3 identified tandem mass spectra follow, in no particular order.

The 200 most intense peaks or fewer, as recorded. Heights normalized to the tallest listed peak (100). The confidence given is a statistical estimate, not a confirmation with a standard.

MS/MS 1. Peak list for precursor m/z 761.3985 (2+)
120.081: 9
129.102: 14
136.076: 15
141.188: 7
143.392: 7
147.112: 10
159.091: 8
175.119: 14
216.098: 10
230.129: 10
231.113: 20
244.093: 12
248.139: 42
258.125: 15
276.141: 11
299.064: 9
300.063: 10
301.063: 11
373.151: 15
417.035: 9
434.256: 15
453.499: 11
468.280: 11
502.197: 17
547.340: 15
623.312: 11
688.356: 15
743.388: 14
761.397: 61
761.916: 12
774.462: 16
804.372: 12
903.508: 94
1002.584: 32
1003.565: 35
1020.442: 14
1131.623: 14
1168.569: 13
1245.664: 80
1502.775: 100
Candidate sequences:
- QFNEVENIIMRK as its M+1 isotope | very strong, 99%
Ions assigned:
120.081: imm F
129.102: y(1)-H2O
147.112: y(1)
216.098: internal NE-CO
244.093: internal NE
248.139: a(2)
258.125: b(2)-H2O
373.151: b(3)-NH3
434.256: y(3)
502.197: b(4)-NH3
547.340: y(4)
688.356: y(11)-NH3++
774.462: y(6)
903.508: y(7)
1002.584: y(8)
1131.623: y(9)
1245.664: y(10)

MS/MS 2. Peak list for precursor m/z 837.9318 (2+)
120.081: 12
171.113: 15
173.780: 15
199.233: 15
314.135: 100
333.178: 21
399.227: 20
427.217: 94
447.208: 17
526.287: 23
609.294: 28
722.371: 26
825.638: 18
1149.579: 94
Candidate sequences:
- PTDLVNAEILFEDAK | strong, 90%
Ions assigned:
120.081: imm F
171.113: a(2)
314.135: b(3)
333.178: y(3)
399.227: a(4)
427.217: b(4)
526.287: b(5)
609.294: y(5)
722.371: y(6)
1149.579: y(10)

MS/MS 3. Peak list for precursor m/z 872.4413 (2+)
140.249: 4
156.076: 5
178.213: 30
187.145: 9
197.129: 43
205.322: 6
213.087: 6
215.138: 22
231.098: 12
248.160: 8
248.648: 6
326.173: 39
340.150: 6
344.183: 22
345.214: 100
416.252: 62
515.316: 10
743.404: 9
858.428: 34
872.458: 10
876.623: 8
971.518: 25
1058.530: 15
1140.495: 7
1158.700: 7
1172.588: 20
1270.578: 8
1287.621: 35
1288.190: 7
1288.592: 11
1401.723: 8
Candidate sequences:
- LTELDNSIDNNVAPTK | very strong, 99%
Ions assigned:
187.145: a(2)
197.129: b(2)-H2O
213.087: internal TE-H2O
215.138: b(2)
231.098: internal TE
248.160: y(2)
326.173: b(3)-H2O
344.183: b(3)
345.214: y(3)
416.252: y(4)
515.316: y(5)
743.404: y(7)
858.428: y(8)
971.518: y(9)
1058.530: y(10)
1172.588: y(11)
1270.578: y(12)-NH3
1287.621: y(12)

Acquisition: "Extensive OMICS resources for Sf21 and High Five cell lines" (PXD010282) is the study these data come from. The study's record names Spodoptera frugiperda and Trichoplusia ni. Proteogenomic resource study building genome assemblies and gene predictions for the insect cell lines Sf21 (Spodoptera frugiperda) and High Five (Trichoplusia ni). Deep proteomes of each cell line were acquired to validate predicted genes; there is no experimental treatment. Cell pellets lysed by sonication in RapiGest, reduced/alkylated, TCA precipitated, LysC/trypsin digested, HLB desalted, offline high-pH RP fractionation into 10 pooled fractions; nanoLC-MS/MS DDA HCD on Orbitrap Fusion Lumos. Cleavage enzyme: trypsin. Processing: isotope clusters collapsed and converted to charge 1; other peaks left as measured.